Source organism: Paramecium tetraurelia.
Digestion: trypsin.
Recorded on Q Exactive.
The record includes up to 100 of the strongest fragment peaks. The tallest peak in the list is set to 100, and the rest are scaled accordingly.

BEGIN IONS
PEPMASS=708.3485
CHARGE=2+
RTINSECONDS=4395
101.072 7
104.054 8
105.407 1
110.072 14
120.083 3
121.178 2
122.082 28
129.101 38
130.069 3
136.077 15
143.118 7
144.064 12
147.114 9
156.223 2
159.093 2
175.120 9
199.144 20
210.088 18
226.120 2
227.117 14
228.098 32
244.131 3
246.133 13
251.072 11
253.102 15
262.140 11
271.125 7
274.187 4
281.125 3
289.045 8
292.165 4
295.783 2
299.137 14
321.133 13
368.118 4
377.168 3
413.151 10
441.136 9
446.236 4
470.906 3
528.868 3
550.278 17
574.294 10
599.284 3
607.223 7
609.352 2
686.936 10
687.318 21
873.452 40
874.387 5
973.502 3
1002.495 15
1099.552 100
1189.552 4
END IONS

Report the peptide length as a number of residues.
Its length is 13 residues.

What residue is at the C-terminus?
Arginine (R).

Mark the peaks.
| m/z | ion |
|---|---|
| 101.07 | imm(Q) |
| 159.09 | imm(W) |
| 175.12 | y1 |
| 228.10 | b3-H2O |
| 299.14 | b4-H2O |
| 446.24 | y4 |
| 550.28 | y9^2 |
| 574.29 | y5 |
| 873.45 | y7 |
| 1002.50 | y8 |
| 1099.55 | y9 |

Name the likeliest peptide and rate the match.
GSTAPEWLQAEAR - confident, 99%